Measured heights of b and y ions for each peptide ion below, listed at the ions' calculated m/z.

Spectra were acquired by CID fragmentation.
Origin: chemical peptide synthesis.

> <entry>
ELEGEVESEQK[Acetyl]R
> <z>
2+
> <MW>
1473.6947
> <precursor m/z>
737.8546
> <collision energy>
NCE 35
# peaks
243.134/2.0 (b2)
345.224/10.0 (y2)
372.177/4.0 (b3)
429.198/1.0 (b4)
459.238/1.0 (y7++)
473.283/29.0 (y3)
552.270/5.0 (y9++)
558.241/9.0 (b5)
602.326/25.0 (y4)
616.791/26.0 (y10++)
657.309/18.0 (b6)
673.333/3.0 (y11++)
689.358/84.0 (y5)
786.352/18.0 (b7)
818.400/100.0 (y6)
873.384/6.0 (b8)
917.469/67.0 (y7)
1002.426/9.0 (b9)
1046.511/7.0 (y8)
1103.533/27.0 (y9)
1130.485/5.0 (b10)
1232.575/7.0 (y10)
1300.590/10.0 (b11)

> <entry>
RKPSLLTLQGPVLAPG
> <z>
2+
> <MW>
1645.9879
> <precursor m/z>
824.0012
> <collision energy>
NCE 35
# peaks
582.372/1.0 (b5)
645.898/4.0 (b12++)
695.456/3.0 (b6)
702.440/20.0 (b13++)
738.414/100.0 (y8)
786.485/3.0 (b15++)
796.504/2.0 (b7)
909.588/3.0 (b8)
1037.647/5.0 (b9)
1094.668/2.0 (b10)
1290.789/2.0 (b12)
1403.873/2.0 (b13)
1474.910/5.0 (b14)

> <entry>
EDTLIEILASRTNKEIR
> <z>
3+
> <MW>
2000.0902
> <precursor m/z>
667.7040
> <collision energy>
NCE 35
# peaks
288.203/10.0 (y2)
346.124/2.0 (b3)
459.209/3.0 (b4)
502.286/5.0 (y8++)
537.804/15.0 (y9++)
545.341/1.0 (y4)
572.293/2.0 (b5)
594.346/18.0 (y10++)
650.888/14.0 (y11++)
715.410/100.0 (y12++)
760.431/2.0 (y6)
771.952/80.0 (y13++)
814.419/1.0 (b7)
828.494/18.0 (y14++)
857.455/18.0 (b15++)
879.018/22.0 (y15++)
927.503/1.0 (b8)
936.531/3.0 (y16++)

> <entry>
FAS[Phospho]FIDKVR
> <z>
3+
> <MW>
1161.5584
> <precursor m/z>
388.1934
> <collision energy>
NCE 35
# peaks
175.119/13.0 (y1)
201.645/11.0 (y3++)
219.113/41.0 (b2)
259.158/20.0 (y4++)
274.187/23.0 (y2)
315.700/11.0 (y5++)
402.282/18.0 (y3)
445.196/5.0 (b7++)
472.734/100.0 (y7++)
494.731/2.0 (b8++)
508.252/47.0 (y8++)
517.309/30.0 (y4)
533.180/3.0 (b4)
630.393/5.0 (y5)
646.264/2.0 (b5)
761.291/2.0 (b6)

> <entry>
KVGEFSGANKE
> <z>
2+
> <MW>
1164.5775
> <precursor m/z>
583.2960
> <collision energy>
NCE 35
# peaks
228.171/7.6 (b2)
276.155/13.2 (y2)
285.192/3.8 (b3)
388.701/1.9 (b8++)
390.198/9.4 (y3)
414.235/20.8 (b4)
441.204/15.1 (y8++)
445.722/3.8 (b9++)
461.235/7.6 (y4)
509.769/45.3 (b10++)
518.257/43.4 (y5)
519.249/26.4 (y10++)
561.303/52.8 (b5)
605.289/20.8 (y6)
648.335/22.6 (b6)
705.357/17.0 (b7)
752.357/52.8 (y7)
776.394/56.6 (b8)
881.400/7.6 (y8)
890.437/79.2 (b9)
938.421/100.0 (y9)
1018.532/26.4 (b10)
1037.490/75.5 (y10)

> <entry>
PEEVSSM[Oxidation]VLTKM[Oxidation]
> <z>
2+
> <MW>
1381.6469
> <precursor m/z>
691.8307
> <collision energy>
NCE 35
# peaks
227.103/25.5 (b2)
294.148/29.8 (y2)
356.145/44.7 (b3)
377.696/4.3 (y6++)
395.196/57.5 (y3)
421.212/4.3 (y7++)
455.214/46.8 (b4)
464.728/6.4 (y8++)
508.280/40.4 (y4)
514.262/6.4 (y9++)
542.246/23.4 (b5)
578.783/21.3 (y10++)
607.348/29.8 (y5)
609.308/21.3 (b11++)
629.278/10.6 (b6)
643.304/6.4 (y11++)
754.384/12.8 (y6)
776.313/10.6 (b7)
841.416/34.0 (y7)
875.382/29.8 (b8)
928.448/100.0 (y8)
988.466/61.7 (b9)
1027.516/38.3 (y9)
1089.513/48.9 (b10)
1156.559/48.9 (y10)
1217.608/44.7 (b11)
1285.601/4.3 (y11)

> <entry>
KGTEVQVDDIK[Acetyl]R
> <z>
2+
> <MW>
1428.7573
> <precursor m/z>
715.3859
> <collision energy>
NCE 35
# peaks
287.171/3.0 (b3)
345.224/9.0 (y2)
371.708/1.0 (b7++)
416.214/9.0 (b4)
458.309/99.0 (y3)
507.783/1.0 (y8++)
515.282/19.0 (b5)
573.336/97.0 (y4)
628.330/1.0 (b11++)
643.341/13.0 (b6)
651.338/5.0 (y11++)
688.362/76.0 (y5)
742.409/18.0 (b7)
787.431/77.0 (y6)
857.436/66.0 (b8)
915.489/100.0 (y7)
972.463/81.0 (b9)
1014.558/73.0 (y8)
1085.547/11.0 (b10)
1143.600/20.0 (y9)
1244.648/18.0 (y10)
1255.653/18.0 (b11)
1301.670/63.0 (y11)

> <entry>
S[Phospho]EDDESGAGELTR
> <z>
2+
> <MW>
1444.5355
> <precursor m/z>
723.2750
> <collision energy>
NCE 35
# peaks
276.167/20.0 (y2)
297.048/4.0 (b2)
389.251/49.0 (y3)
412.075/6.0 (b3)
517.741/1.0 (y10++)
518.293/21.0 (y4)
527.102/10.0 (b4)
575.315/100.0 (y5)
639.776/2.0 (y12++)
646.352/31.0 (y6)
656.145/35.0 (b5)
703.373/69.0 (y7)
743.177/7.0 (b6)
790.405/89.0 (y8)
800.198/2.0 (b7)
871.235/11.0 (b8)
919.448/17.0 (y9)
928.257/2.0 (b9)
1034.475/21.0 (y10)
1057.299/11.0 (b10)
1149.502/16.0 (y11)
1170.383/10.0 (b11)
1271.431/4.0 (b12)

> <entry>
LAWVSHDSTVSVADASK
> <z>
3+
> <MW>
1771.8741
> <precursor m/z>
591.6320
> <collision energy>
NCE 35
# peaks
185.128/3.0 (b2)
234.145/2.0 (y2)
295.661/1.0 (y6++)
305.182/4.0 (y3)
339.177/9.0 (y7++)
371.208/3.0 (b3)
388.711/7.0 (y8++)
420.209/12.0 (y4)
439.235/2.0 (y9++)
448.717/2.0 (b8++)
470.276/2.0 (b4)
482.751/1.0 (y10++)
491.246/55.0 (y5)
499.241/10.0 (b9++)
540.264/23.0 (y11++)
548.775/23.0 (b10++)
557.308/1.0 (b5)
608.794/2.0 (y12++)
641.825/10.0 (b12++)
652.310/11.0 (y13++)
677.346/100.0 (y7)
694.367/1.0 (b6)
701.844/15.0 (y14++)
734.857/1.0 (b14++)
770.376/2.0 (b15++)
776.415/13.0 (y8)
794.884/73.0 (y15++)
809.394/1.0 (b7)
813.892/3.0 (b16++)
830.402/8.0 (y16++)
877.463/2.0 (y9)
896.426/2.0 (b8)
997.474/16.0 (b9)
1096.542/7.0 (b10)
1183.574/1.0 (b11)

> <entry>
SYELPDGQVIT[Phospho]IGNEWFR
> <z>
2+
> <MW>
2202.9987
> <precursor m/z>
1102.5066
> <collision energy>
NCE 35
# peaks
322.187/2.0 (y2)
380.145/4.0 (b3)
493.229/4.0 (b4)
508.267/6.0 (y3)
590.282/2.0 (b5)
637.309/3.0 (y4)
657.816/1.0 (y10++)
705.309/2.0 (b6)
721.845/2.0 (y11++)
750.356/1.0 (y12++)
751.352/7.0 (y5)
762.330/2.0 (b7)
807.869/20.0 (y13++)
808.374/100.0 (y6)
856.396/26.0 (y14++)
890.389/14.0 (b8)
912.938/22.0 (y15++)
921.458/12.0 (y7)
977.459/3.0 (y16++)
989.457/19.0 (b9)
1058.991/3.0 (y17++)
1215.556/6.0 (y9)
1283.556/1.0 (b11)
1314.624/6.0 (y10)
1396.640/11.0 (b12)
1453.661/1.0 (b13)
1499.704/6.0 (y12)
1614.731/6.0 (y13)
1711.784/15.0 (y14)

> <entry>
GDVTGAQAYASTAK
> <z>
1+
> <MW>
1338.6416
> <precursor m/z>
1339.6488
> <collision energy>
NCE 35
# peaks
406.230/3.0 (y4)
477.267/9.0 (y5)
629.289/3.0 (b7)
640.330/19.0 (y6)
700.326/8.0 (b8)
711.367/18.0 (y7)
839.426/10.0 (y8)
863.389/10.0 (b9)
910.463/5.0 (y9)
934.427/16.0 (b10)
967.484/16.0 (y10)
1021.458/6.0 (b11)
1068.532/14.0 (y11)
1122.506/4.0 (b12)
1167.600/100.0 (y12)
1193.543/7.0 (b13)